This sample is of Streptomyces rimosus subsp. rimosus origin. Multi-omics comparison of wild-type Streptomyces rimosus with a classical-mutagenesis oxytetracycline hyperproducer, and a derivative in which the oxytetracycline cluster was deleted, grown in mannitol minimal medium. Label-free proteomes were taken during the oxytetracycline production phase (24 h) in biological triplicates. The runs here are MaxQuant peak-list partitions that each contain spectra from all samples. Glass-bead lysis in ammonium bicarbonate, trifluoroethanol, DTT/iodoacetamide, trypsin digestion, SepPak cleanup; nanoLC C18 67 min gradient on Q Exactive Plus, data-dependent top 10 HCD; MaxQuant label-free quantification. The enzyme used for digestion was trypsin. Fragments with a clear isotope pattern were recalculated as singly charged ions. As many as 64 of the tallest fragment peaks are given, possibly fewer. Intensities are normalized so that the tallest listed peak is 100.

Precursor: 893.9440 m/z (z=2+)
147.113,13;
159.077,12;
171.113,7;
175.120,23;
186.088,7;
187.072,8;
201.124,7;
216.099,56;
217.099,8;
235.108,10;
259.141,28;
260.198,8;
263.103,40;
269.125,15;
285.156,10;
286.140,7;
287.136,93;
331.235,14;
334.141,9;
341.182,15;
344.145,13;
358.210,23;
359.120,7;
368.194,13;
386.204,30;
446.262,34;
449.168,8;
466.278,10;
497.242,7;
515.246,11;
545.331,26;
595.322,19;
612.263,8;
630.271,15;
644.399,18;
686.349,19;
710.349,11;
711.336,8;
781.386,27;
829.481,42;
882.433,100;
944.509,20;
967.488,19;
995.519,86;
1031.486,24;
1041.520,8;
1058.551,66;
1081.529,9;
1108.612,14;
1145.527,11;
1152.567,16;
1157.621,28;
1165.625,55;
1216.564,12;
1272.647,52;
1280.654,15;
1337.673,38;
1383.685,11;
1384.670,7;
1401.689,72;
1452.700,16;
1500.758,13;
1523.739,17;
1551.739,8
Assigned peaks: 147.113 = y1 +K, 260.198 = y2 +I, 331.235 = y3 +A, 446.262 = y4 +D, 545.331 = y5 +V, 644.399 = y6 +V, 829.481 = y8 +GQ, 944.509 = y9 +D, 1058.551 = y10 +N, 1157.621 = y11 +V, 1272.647 = y12 +D, 1401.689 = y13 +E, 1500.758 = y14 +V, 159.077 = b2 +TG, 216.099 = b3 +G, 287.136 = b4 +A, 386.204 = b5 +V, 515.246 = b6 +E, 630.271 = b7 +D, 1041.520 = y10-NH3, 1383.685 = y13-H2O, 1384.670 = y13-NH3, 269.125 = b4-H2O, 368.194 = b5-H2O, 497.242 = b6-H2O, 612.263 = b7-H2O, 711.336 = b8-H2O, 259.141 = a4, 358.210 = a5, 171.113 = internal-AV, 186.088 = internal-GQ, 187.072 = internal-DA, 285.156 = internal-GQV, 286.140 = internal-VDA, 344.145 = internal-VED
Best hit: TGGAVEDVNDGQVVDAIK, 99%
Molecular formula: C74H123N21O30
Theoretical neutral mass: 1785.8745 Da
Precursor mass error: -0.6 ppm
Share of listed intensity explained: 55%
Bond coverage: 15 of 17
Measured neutral mass: 1785.873 Da
Order taken from the database: T1-G2, G11-Q12